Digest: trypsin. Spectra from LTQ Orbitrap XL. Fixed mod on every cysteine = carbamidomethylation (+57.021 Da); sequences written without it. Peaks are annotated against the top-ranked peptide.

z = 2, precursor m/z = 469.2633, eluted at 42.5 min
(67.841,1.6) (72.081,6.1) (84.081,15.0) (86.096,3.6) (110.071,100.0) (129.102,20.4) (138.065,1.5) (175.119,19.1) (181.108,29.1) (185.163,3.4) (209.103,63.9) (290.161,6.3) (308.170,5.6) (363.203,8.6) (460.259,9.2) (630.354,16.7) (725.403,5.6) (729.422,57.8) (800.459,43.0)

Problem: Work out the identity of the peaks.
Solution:
* 110.071 = imm(H)
* 209.103 = b2
* 729.422 = y6
* 800.459 = y7
* 181.108 = a2
* 175.119 = y1
* 630.354 = y5
* 460.259 = precursor-H2O++
* 290.161 = b3-H2O
* 72.081 = imm(V)
* 308.170 = b3
* 86.096 = imm(L/I)

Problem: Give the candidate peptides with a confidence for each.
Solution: HAVNIVER - almost certain, 99%

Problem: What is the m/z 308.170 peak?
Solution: m/z 308.170: b3, the first 3 residues (HAV), charge 1+.